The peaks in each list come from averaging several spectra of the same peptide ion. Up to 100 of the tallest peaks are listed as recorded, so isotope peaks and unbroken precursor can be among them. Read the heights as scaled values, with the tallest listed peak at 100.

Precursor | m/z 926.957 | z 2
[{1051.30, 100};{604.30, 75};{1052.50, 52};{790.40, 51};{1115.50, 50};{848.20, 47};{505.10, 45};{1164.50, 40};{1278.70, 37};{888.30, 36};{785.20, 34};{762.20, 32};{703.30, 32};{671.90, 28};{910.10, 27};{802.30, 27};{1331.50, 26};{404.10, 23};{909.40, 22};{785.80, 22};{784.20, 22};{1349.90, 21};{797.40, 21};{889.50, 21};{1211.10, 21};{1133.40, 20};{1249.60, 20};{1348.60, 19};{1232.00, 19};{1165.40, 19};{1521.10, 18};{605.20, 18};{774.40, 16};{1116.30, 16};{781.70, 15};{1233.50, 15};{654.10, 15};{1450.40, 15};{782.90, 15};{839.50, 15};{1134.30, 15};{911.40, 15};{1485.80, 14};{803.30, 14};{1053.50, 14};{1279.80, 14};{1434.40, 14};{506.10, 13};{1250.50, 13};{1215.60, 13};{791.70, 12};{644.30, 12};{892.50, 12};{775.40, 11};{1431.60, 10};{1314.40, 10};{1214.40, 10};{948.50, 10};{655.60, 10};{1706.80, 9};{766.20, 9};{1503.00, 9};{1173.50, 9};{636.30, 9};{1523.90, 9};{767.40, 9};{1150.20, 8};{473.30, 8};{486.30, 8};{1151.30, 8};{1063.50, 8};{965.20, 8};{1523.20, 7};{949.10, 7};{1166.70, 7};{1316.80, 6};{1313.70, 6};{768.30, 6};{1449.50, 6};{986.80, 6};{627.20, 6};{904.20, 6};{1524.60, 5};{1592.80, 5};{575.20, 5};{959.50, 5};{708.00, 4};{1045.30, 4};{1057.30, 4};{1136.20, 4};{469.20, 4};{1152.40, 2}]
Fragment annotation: y4+ 404.10; y5+ 505.10; y5+ M+1 506.10; b6+ 575.20; y6+ 604.30; y6+ M+1 605.20; y7+ 703.30; y14++ 762.20; y8+ 774.40; b8-H2O+ 784.20; b8-NH3+ 785.20; y15++ 790.40; b8+ 802.30; b8+ M+1 803.30; y16++ 848.20; y9+ 888.30; b9+ 965.20; y10+ 1051.30; y10+ M+1 1052.50; b11-NH3+ 1133.40; b11-NH3+ M+1 1134.30; y11+ 1164.50; y11+ M+1 1165.40; b12+ 1249.60; b12+ M+1 1250.50; y12+ 1278.70; y12+ M+1 1279.80; b13-NH3+ 1331.50; b13+ 1348.60; b14-H2O+ 1431.60; b14+ 1449.50; b17+ 1706.80
Potential peptides:
1) SADGPFNLYNAVVTAADK | secure, 99%
Molecular formula: C82H125N21O28 | Intensity explained: 56% | Backbone bonds with an ion: 13 of 17 | From protein: L-asparaginase 2 (ansB, P00805) | Protein's organism: Escherichia coli | Order not fixed by the main ion series: S1-A2, P5-F6, A15-D17

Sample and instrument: This sample is of Escherichia coli origin. Fragmentation | CID. MS2 resolution: low (0.5 m/z tolerance).